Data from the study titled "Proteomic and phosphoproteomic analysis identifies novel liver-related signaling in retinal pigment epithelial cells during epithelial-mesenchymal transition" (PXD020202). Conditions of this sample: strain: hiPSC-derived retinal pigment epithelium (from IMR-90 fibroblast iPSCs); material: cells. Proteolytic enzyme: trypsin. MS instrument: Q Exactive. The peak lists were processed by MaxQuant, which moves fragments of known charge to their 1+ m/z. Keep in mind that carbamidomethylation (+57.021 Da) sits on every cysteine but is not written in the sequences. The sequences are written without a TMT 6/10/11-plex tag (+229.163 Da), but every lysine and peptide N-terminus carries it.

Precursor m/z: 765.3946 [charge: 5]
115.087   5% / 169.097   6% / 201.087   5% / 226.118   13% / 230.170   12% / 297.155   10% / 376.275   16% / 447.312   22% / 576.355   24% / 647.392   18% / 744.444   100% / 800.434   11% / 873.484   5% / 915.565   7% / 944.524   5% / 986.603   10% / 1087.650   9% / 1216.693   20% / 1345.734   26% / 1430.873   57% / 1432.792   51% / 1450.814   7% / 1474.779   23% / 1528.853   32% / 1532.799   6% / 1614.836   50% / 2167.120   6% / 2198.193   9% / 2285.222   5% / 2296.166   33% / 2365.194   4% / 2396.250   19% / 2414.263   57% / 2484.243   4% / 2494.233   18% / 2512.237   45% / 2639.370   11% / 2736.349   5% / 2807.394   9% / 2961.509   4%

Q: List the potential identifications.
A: KAEGAATEEEGT[Phospho]PKESEPQAAAEPAEAK (0.90); KAEGAATEEEGTPKES[Phospho]EPQAAAEPAEAK (0.05)
The fragments leave the site open.

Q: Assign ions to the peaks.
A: 376.275 -> y1 | 447.312 -> y2 | 576.355 -> y3 | 647.392 -> y4 | 744.444 -> y5 | 873.484 -> y6 | 944.524 -> y7 | 915.565 -> b5 | 986.603 -> b6 | 1087.650 -> b7 | 1216.693 -> b8 | 1345.734 -> b9 | 1474.779 -> b10 | 2167.120 -> b14 | 2296.166 -> b15 | 2512.237 -> b17 | 1614.836 -> b12-98 | 2198.193 -> b15-98 | 2285.222 -> b16-98 | 2365.194 -> b16-18 | 2414.263 -> b17-98 | 2494.233 -> b17-18 | 2639.370 -> b19-98 | 2484.243 -> a17 | 169.097 -> internal PA | 201.087 -> internal AE | 226.118 -> internal PQ | 297.155 -> internal PQA | 800.434 -> internal PKESE | 230.170 -> whole tag

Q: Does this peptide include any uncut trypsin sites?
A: 2 skipped, after K1 and K14.

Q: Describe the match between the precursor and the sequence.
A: Calculation gives m/z 765.3949, hence an error of -0.5 ppm.

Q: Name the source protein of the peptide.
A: Brain acid soluble protein 1 (BASP1, P80723), residues 25 to 52.